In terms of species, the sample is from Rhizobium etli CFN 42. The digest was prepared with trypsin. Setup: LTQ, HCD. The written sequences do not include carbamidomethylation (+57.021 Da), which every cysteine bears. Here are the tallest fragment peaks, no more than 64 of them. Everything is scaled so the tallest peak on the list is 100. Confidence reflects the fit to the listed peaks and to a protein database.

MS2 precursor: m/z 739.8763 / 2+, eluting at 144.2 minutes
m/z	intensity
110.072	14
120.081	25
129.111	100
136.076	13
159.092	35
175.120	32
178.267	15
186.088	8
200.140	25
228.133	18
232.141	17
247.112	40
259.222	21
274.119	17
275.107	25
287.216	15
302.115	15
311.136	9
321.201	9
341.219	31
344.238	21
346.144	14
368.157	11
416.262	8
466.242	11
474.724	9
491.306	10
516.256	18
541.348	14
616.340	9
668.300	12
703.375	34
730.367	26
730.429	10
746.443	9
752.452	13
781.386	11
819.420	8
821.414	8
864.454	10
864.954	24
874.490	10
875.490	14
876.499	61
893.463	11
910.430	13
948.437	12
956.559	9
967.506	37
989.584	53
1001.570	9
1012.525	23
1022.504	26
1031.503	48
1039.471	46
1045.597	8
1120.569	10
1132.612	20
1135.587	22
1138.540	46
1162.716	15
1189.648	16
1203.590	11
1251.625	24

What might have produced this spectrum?
NLLVEELSDAGYR, near certain, 99%

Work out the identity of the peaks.
y1 at 175.120 | y4 at 466.242 | y6 at 668.300 | y7 at 781.386 | y8 at 910.430 | y9 at 1039.471 | y10 at 1138.540 | y11 at 1251.625 | b2 at 228.133 | b3 at 341.219 | a2 at 200.140 | Y immonium at 136.076

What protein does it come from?
Two-component response regulator protein (RHE_CH02667, Q2K6U8), residues 15 to 27.

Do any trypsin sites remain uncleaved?
None were missed.

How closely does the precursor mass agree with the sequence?
The error is -2.2 ppm, given a calculated m/z of 739.8779.